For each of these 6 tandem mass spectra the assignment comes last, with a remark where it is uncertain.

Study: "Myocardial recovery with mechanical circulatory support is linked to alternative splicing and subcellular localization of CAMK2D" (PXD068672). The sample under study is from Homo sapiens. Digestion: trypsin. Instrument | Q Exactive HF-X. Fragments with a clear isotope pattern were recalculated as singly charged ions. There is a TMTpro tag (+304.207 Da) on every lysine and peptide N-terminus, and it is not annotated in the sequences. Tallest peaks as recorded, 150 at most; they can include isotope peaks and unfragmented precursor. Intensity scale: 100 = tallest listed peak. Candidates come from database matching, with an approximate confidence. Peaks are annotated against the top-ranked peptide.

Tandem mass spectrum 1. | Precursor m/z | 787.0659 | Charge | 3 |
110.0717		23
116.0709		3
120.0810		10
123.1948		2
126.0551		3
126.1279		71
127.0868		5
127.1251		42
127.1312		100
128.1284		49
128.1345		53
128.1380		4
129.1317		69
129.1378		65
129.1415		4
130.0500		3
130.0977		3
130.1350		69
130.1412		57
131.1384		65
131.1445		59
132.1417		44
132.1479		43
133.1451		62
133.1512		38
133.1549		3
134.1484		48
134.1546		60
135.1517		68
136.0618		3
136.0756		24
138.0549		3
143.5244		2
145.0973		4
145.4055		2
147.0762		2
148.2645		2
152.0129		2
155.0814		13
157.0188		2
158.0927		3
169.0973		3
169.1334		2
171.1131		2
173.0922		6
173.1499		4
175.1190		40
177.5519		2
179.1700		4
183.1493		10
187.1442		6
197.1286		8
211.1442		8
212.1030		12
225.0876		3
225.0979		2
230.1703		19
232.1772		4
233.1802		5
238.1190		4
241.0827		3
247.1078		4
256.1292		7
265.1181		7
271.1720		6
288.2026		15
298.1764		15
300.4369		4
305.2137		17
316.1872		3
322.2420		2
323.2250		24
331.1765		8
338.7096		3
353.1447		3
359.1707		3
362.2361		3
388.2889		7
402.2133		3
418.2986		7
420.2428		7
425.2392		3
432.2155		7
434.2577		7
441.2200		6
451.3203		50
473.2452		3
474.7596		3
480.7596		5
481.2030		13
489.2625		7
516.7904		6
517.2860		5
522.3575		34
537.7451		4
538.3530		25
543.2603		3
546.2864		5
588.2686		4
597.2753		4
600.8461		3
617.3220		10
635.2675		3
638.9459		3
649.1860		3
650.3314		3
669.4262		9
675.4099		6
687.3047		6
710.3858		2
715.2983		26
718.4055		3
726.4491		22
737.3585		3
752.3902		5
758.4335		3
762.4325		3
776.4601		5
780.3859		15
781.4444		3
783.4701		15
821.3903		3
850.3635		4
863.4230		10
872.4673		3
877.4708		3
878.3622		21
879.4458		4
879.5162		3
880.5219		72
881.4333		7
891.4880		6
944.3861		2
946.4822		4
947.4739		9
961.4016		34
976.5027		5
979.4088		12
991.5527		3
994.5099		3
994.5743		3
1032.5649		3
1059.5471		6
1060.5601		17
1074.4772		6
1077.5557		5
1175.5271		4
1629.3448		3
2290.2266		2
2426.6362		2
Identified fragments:
127.1312  tag reporter
880.5219  y6
126.1279  tag reporter
129.1317  tag reporter
130.1350  tag reporter
135.1517  tag reporter
131.1384  tag reporter
129.1378  tag reporter
133.1451  tag reporter
134.1546  tag reporter
131.1445  tag reporter
130.1412  tag reporter
128.1345  tag reporter
451.3203  y1
128.1284  tag reporter
134.1484  tag reporter
132.1417  tag reporter
132.1479  tag reporter
127.1251  tag reporter
133.1512  tag reporter
522.3575  y2
961.4016  b6-H2O
715.2983  b4
136.0756  imm Y
726.4491  y4
878.3622  b5
305.2137  tag ion
783.4701  y5
780.3859  b5-H3PO4
298.1764  int TLT-H2O
155.0814  int PG
212.1030  int NP
979.4088  b6
617.3220  b4-H3PO4
120.0810  imm F
669.4262  y3
489.2625  b2-H3PO4
420.2428  b1
265.1181  int YT
881.4333  b6-H3PO4
1074.4772  b7-H2O
173.0922  int TA
687.3047  a4
546.2864  b3-H3PO4
127.0868  int PG-CO
1175.5271  b8-H2O
850.3635  a5
145.0973  int TA-CO
128.1380  tag reporter
129.1415  tag reporter
247.1078  int YT-H2O
316.1872  int TLT
994.5743  y7
359.1707  int PGGF
133.1549  tag reporter
994.5099  b7-H3PO4
Proposed sequence: DS[+79.9663]GAYTLTATNPGGFAK (confidence 99%)

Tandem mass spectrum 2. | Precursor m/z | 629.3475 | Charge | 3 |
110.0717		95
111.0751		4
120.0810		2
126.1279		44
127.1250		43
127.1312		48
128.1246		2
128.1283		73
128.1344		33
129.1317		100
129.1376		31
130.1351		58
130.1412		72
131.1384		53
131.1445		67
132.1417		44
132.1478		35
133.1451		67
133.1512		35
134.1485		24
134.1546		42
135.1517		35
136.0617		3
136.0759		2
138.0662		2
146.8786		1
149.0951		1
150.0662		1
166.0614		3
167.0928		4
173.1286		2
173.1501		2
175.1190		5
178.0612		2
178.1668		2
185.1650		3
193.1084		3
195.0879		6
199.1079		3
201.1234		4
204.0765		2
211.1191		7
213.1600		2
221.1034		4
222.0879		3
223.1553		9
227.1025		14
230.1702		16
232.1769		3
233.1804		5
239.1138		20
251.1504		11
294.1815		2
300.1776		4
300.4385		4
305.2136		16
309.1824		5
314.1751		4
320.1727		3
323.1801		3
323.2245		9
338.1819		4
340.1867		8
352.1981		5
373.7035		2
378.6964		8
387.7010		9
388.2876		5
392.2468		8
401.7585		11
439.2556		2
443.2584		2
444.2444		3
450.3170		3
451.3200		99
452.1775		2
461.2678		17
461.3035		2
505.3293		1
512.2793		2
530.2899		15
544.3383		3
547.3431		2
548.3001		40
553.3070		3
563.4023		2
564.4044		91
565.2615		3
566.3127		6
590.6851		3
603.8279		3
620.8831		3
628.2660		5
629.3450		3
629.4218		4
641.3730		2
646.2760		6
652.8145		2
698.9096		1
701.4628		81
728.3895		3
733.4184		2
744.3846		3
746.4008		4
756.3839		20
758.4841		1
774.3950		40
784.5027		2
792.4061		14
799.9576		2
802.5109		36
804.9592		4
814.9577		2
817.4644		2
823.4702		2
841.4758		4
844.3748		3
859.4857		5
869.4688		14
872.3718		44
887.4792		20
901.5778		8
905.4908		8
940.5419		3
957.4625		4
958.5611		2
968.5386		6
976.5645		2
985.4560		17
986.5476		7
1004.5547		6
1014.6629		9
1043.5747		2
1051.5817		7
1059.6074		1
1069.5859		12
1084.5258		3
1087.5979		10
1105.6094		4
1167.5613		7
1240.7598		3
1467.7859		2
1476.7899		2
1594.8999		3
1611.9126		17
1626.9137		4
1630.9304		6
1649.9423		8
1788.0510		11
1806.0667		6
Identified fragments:
129.1317  tag reporter
451.3200  y1
110.0717  imm H
564.4044  y2
701.4628  y3
128.1283  tag reporter
130.1412  tag reporter
131.1445  tag reporter
133.1451  tag reporter
130.1351  tag reporter
131.1384  tag reporter
127.1312  tag reporter
126.1279  tag reporter
872.3718  b5
132.1417  tag reporter
127.1250  tag reporter
134.1546  tag reporter
548.3001  b3-H3PO4
774.3950  b5-H3PO4
802.5109  y4
135.1517  tag reporter
132.1478  tag reporter
133.1512  tag reporter
128.1344  tag reporter
129.1376  tag reporter
134.1485  tag reporter
239.1138  int TH
887.4792  b6-H3PO4
461.2678  b2-H2O
985.4560  b6
305.2136  tag ion
227.1025  int PE
401.7585  y4 2+
251.1504  int HL
1087.5979  b8-H3PO4
1014.6629  y6
223.1553  int HL-CO
901.5778  y5
340.1867  int PEL
392.2468  b1
986.5476  b7-H3PO4
211.1191  int TH-CO
1167.5613  b8-H2O
646.2760  b3
352.1981  int THL
957.4625  a6
201.1234  int VT
111.0751  imm H isotope
338.1819  int VTH
221.1034  int TH-H2O
620.8831  y8 2+
629.3450  prec 3+
185.1650  int LV-CO
1240.7598  y8
1084.5258  b7
199.1079  int PE-CO
844.3748  a5
320.1727  int VTH-H2O
439.2556  int PELV
213.1600  int LV
128.1246  tag reporter
173.1286  int VT-CO
652.8145  b9-H2O 2+
784.5027  y4-H2O
1476.7899  y10-H2O
698.9096  y10-H3PO4 2+
Proposed sequence: SSS[+79.9663]PELVTHLK (confidence 55%); else SS[+79.9663]SPELVTHLK (confidence 40%)

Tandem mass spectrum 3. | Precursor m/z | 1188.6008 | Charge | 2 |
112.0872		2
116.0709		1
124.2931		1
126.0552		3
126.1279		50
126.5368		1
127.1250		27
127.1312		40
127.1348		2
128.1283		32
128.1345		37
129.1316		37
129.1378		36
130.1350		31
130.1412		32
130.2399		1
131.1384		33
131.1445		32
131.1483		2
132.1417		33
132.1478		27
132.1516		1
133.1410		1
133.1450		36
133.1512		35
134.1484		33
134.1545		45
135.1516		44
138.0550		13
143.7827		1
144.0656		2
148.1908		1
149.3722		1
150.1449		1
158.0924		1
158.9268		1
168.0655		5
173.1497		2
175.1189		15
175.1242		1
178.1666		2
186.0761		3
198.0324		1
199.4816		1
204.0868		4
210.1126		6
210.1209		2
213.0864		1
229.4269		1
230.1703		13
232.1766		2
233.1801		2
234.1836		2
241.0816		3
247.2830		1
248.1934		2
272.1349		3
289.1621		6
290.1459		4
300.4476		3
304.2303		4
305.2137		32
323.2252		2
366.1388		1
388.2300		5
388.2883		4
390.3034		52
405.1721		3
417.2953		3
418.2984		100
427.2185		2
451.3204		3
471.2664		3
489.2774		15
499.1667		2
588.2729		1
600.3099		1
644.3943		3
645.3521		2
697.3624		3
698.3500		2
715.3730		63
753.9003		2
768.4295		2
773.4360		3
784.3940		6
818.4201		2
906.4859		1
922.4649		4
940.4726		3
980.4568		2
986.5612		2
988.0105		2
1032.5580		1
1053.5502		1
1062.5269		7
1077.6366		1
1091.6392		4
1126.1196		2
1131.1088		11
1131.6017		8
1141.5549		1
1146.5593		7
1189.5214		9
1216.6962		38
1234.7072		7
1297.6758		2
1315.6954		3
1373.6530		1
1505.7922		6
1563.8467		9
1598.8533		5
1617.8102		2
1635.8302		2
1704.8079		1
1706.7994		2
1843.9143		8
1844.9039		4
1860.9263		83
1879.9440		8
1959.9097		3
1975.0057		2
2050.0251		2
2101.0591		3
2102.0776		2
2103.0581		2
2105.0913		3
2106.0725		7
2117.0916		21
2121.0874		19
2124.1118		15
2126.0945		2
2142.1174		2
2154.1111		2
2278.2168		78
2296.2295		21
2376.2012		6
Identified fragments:
418.2984  b1
1860.9263  y14-H3PO4
715.3730  y6
390.3034  a1
126.1279  tag reporter
134.1545  tag reporter
135.1516  tag reporter
127.1312  tag reporter
1216.6962  y8-H3PO4
129.1316  tag reporter
128.1345  tag reporter
133.1450  tag reporter
129.1378  tag reporter
133.1512  tag reporter
132.1417  tag reporter
131.1384  tag reporter
134.1484  tag reporter
130.1412  tag reporter
128.1283  tag reporter
305.2137  tag ion
131.1445  tag reporter
130.1350  tag reporter
132.1478  tag reporter
127.1250  tag reporter
489.2774  y4
175.1189  y1
1563.8467  b9-H3PO4
1062.5269  b7
1505.7922  y11-H3PO4
784.3940  y7-H3PO4
2376.2012  prec
289.1621  y2
388.2300  y3
773.4360  b4
272.1349  y2-NH3
644.3943  b3
471.2664  y4-H2O
697.3624  y6-H2O
112.0872  imm R-NH3
127.1348  tag reporter
698.3500  y6-NH3
131.1483  tag reporter
427.2185  int PETV
132.1516  tag reporter
133.1410  tag reporter
158.0924  y1-NH3
600.3099  y5-H2O
Proposed sequence: IPEESSDKS[+79.9663]PETVNR (confidence 99%)

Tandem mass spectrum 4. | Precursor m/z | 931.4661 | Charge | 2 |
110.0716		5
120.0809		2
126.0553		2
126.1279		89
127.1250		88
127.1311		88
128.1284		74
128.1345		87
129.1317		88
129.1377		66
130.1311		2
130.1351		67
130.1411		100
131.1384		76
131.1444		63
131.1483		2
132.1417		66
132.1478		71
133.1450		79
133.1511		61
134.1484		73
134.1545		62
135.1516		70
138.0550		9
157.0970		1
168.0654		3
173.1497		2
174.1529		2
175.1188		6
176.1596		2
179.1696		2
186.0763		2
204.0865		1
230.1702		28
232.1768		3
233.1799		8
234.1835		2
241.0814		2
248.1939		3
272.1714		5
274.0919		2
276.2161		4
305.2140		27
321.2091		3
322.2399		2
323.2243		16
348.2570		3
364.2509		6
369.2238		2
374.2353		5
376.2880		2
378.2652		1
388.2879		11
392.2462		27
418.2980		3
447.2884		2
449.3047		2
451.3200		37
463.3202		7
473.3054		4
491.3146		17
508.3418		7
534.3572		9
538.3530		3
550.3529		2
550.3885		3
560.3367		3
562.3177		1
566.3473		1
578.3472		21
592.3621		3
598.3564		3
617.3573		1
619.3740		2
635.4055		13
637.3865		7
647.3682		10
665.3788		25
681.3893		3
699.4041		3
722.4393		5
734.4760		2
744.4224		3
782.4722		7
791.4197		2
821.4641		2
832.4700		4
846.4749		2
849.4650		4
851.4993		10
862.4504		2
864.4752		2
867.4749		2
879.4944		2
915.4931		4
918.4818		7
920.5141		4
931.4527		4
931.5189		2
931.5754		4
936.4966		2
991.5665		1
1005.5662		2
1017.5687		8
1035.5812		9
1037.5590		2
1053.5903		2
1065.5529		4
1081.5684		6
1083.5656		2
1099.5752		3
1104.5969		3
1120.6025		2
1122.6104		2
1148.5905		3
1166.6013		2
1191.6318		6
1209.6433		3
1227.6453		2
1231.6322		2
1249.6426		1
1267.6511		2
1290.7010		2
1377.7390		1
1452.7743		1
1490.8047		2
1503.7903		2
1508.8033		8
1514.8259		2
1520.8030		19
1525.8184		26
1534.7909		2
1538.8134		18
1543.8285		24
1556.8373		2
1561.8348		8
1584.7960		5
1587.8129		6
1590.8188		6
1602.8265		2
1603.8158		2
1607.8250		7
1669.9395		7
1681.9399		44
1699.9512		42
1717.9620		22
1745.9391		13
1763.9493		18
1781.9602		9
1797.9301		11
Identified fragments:
130.1411  tag reporter
126.1279  tag reporter
127.1250  tag reporter
127.1311  tag reporter
129.1317  tag reporter
128.1345  tag reporter
133.1450  tag reporter
131.1384  tag reporter
128.1284  tag reporter
134.1484  tag reporter
132.1478  tag reporter
135.1516  tag reporter
130.1351  tag reporter
129.1377  tag reporter
132.1417  tag reporter
131.1444  tag reporter
134.1545  tag reporter
133.1511  tag reporter
451.3200  y1
392.2462  b1
305.2140  tag ion
665.3788  b4
578.3472  b3
491.3146  b2
635.4055  y3-CH4SO
647.3682  b4-H2O
534.3572  y2-CH4SO
782.4722  y4-CH4SO
463.3202  a2
918.4818  b7-H3PO4
637.3865  a4
364.2509  a1
1065.5529  b8-H3PO4
915.4931  y5-H3PO4
849.4650  b6
473.3054  b2-H2O
560.3367  b3-H2O
699.4041  y3
598.3564  y2
1099.5752  y7-H3PO4
744.4224  b5-H2O
681.3893  y3-H2O
130.1311  tag reporter
131.1483  tag reporter
1166.6013  b9-H3PO4
846.4749  y4
550.3529  a3
120.0809  imm F
821.4641  a6
Proposed sequence: SVSSPSS[+79.9663]FTM[+15.9949]K (confidence 95%)

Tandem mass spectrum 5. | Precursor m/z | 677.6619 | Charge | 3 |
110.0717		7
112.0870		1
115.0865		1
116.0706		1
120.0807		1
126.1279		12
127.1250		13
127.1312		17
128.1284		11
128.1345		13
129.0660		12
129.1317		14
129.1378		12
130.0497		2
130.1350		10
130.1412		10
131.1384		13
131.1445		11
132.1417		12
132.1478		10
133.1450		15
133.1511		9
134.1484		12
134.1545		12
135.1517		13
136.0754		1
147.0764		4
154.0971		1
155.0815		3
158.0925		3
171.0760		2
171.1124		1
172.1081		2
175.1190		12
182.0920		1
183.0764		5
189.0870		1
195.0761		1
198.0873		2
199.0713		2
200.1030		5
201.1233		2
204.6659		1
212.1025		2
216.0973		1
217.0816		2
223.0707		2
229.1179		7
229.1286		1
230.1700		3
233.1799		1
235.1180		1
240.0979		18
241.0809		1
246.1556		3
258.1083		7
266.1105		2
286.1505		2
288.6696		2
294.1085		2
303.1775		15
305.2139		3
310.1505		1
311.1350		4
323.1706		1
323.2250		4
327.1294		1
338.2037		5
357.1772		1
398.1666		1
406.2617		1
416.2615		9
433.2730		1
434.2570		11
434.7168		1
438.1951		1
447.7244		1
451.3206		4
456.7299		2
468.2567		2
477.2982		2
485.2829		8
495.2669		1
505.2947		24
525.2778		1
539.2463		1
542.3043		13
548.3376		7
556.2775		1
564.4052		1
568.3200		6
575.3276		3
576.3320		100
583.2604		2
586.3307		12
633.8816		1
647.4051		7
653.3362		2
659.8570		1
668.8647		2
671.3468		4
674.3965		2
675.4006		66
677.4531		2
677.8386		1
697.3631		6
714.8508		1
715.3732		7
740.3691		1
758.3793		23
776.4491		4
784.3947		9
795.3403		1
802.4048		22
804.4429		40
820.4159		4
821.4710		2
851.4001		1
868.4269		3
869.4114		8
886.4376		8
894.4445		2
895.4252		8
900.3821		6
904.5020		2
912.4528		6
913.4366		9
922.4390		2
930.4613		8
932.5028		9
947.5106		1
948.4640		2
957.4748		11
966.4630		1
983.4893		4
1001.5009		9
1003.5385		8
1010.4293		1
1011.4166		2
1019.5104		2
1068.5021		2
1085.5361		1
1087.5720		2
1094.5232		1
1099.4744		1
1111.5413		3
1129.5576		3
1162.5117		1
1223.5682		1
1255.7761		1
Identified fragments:
576.3320  b3
675.4006  b4
804.4429  b5
505.2947  b2
802.4048  y8-H3PO4
240.0979  int EQ-H2O
127.1312  tag reporter
303.1775  y3
133.1450  tag reporter
129.1317  tag reporter
135.1517  tag reporter
131.1384  tag reporter
127.1250  tag reporter
128.1345  tag reporter
175.1190  y1
132.1417  tag reporter
134.1484  tag reporter
126.1279  tag reporter
134.1545  tag reporter
129.0660  int GA
129.1378  tag reporter
586.3307  y6-H3PO4
434.2570  b1
128.1284  tag reporter
131.1445  tag reporter
130.1412  tag reporter
130.1350  tag reporter
132.1478  tag reporter
416.2615  y4
932.5028  b6
1001.5009  y10-H3PO4
133.1511  tag reporter
1003.5385  b7
485.2829  y5-H3PO4
930.4613  y9-H3PO4
715.3732  y7-H3PO4
229.1179  int VE
258.1083  int EQ
647.4051  a4
548.3376  a3
900.3821  y8
200.1030  int QA
776.4491  a5
158.0925  y1-NH3
305.2139  tag ion
246.1556  y2
1129.5576  y11-H3PO4
198.0873  int QS-H2O
1011.4166  y9-NH3
199.0713  int SE-H2O
477.2982  a2
172.1081  int QA-CO
904.5020  a6
201.1233  int VE-CO
583.2604  y5
286.1505  y3-NH3
217.0816  int SE
216.0973  int QS
795.3403  y7-H2O
171.1124  int AV
406.2617  a1
112.0870  imm R-NH3
357.1772  int VEQ
714.8508  y14-H3PO4 2+
229.1286  y2-NH3
1099.4744  y10
189.0870  int SE-CO
1010.4293  y9-H2O
Proposed sequence: EAAVEQAQSETS[+79.9663]LGAR (confidence 98%)

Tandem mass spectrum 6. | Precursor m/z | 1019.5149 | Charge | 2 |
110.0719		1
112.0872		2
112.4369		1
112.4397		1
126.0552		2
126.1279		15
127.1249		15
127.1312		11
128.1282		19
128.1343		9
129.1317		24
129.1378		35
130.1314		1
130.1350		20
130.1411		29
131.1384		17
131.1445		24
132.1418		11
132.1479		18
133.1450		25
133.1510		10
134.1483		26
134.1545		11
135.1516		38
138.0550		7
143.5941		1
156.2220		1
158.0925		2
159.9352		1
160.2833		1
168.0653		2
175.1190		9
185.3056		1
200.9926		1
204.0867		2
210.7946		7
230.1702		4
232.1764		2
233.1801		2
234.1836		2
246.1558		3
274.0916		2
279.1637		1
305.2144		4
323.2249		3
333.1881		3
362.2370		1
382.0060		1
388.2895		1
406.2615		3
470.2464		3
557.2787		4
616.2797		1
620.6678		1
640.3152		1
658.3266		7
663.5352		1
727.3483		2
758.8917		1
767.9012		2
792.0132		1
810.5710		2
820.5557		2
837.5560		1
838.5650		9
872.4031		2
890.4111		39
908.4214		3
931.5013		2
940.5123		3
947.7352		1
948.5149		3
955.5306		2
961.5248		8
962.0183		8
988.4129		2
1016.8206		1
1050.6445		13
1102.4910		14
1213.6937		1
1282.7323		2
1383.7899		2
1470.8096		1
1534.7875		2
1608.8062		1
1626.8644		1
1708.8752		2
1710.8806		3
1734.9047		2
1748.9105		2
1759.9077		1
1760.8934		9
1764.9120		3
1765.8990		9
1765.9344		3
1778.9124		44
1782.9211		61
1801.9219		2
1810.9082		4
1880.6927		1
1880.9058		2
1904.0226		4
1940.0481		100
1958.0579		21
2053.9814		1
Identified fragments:
890.4111  y8-H3PO4
135.1516  tag reporter
129.1378  tag reporter
130.1411  tag reporter
134.1483  tag reporter
133.1450  tag reporter
129.1317  tag reporter
131.1445  tag reporter
130.1350  tag reporter
128.1282  tag reporter
132.1479  tag reporter
131.1384  tag reporter
126.1279  tag reporter
127.1249  tag reporter
1102.4910  y10-H3PO4
1050.6445  b4
134.1545  tag reporter
132.1418  tag reporter
127.1312  tag reporter
133.1510  tag reporter
128.1343  tag reporter
838.5650  b2
175.1190  y1
658.3266  y6
305.2144  tag ion
557.2787  y5
470.2464  y4
333.1881  y3
246.1558  y2
406.2615  b1
1534.7875  y11-H3PO4
1282.7323  b6-H3PO4
767.9012  y11-H3PO4 2+
112.0872  imm R-NH3
810.5710  a2
158.0925  y1-NH3
820.5557  b2-H2O
727.3483  y7-H3PO4
640.3152  y6-H2O
1470.8096  b8-H3PO4
110.0719  imm H
130.1314  tag reporter
Proposed sequence: TKPDYS[+79.9663]TSHSAR (confidence 98%)